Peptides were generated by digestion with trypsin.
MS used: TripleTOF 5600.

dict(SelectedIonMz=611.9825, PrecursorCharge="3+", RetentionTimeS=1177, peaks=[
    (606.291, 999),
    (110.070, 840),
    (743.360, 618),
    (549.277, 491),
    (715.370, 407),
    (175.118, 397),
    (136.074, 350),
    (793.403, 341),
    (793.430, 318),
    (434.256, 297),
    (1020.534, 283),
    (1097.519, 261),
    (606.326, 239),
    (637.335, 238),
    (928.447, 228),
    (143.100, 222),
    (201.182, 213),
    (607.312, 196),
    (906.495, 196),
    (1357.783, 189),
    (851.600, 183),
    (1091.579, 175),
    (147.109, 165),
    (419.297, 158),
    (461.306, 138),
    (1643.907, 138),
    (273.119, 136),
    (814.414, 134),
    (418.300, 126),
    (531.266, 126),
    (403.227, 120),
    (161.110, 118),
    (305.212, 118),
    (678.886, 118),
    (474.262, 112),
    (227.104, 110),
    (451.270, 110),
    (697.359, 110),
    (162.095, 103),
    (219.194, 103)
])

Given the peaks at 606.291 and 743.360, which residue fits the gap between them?
The interval measures 137.069 and matches histidine (H), residue mass 137.059.

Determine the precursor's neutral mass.
1832.926 Da, found by subtracting 1.00728 from the m/z and multiplying the difference by 3.

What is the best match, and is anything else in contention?
(itraq8)-EDGHANLGVYALDR
ID confidence: 0.99

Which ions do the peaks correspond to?
175.118: y1+, 403.227: y3+, 474.262: y4+, 637.335: y5+, 793.430: y7+, 906.495: y8+, 1020.534: y9+, 1091.579: y10+, 434.256: b1+, 549.277: b2+, 606.291: b3+, 743.360: b4+, 814.414: b5+, 928.447: b6+, 273.119: y2-NH3+, 531.266: b2-H2O+, 715.370: a4+, 606.326: parent-NH3+++, 110.070: immonium H, 136.074: immonium Y, 305.212: whole tag

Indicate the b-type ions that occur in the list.
b1, b2, b3, b4, b5 and b6.

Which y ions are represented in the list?
y1, y3, y4, y5, y7, y8, y9 and y10.

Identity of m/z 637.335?
The ion at m/z 637.335 is y5+, corresponding to the last 5 residues (YALDR), charge 1+.

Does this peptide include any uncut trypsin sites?
Count: 0.